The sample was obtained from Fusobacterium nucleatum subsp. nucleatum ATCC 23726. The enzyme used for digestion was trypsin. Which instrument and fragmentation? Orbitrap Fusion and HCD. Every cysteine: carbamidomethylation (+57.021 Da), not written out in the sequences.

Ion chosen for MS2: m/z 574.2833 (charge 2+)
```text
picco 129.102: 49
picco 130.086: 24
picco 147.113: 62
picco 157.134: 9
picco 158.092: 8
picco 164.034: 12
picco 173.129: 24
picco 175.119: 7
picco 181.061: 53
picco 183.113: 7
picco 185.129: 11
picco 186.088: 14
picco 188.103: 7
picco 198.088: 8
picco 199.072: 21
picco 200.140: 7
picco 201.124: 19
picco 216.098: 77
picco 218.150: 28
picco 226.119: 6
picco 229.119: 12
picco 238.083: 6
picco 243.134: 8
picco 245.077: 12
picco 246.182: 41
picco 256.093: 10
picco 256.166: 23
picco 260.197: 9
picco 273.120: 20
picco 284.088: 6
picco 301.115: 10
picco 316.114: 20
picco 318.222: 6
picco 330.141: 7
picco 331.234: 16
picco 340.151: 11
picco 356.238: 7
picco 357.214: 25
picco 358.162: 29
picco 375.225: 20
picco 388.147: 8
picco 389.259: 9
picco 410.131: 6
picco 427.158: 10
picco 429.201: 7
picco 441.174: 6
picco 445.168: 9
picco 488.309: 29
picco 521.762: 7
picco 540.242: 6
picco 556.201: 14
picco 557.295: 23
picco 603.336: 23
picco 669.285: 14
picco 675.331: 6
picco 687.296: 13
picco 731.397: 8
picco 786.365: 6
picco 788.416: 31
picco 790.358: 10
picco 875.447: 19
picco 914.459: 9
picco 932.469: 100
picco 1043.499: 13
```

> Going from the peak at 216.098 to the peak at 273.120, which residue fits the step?
Gap 57.022: glycine (G), residue mass 57.021.

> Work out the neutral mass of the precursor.
1146.552 Da, from (m/z − 1.00728) × 2.

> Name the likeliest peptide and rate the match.
SQGSGQDLEVK (prob. 99%)

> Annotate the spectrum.
129.102: y1-H2O | 130.086: y1-NH3 | 147.113: y1 | 158.092: int. QG-CO | 186.088: int. QG | 188.103: a2 | 198.088: b2-H2O | 199.072: b2-NH3 | 201.124: int. DL-CO | 216.098: b2 | 229.119: int. DL | 243.134: int. LE | 246.182: y2 | 256.093: b3-NH3 | 273.120: b3 | 301.115: int. GQD | 330.141: int. QGSG | 340.151: int. DLE-H2O | 357.214: y3-H2O | 358.162: int. DLE | 375.225: y3 | 388.147: int. SGQD | 488.309: y4 | 521.762: y10-H2O++ | 603.336: y5 | 731.397: y6 | 788.416: y7 | 875.447: y8 | 914.459: y9-H2O | 932.469: y9 | 1043.499: y10-NH3

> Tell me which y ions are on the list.
y1, y2, y3, y4, y5, y6, y7, y8 and y9.

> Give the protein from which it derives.
Asparagine--tRNA ligase (asnS, D5RE37), residues 80 to 90.

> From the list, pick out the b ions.
b2 and b3.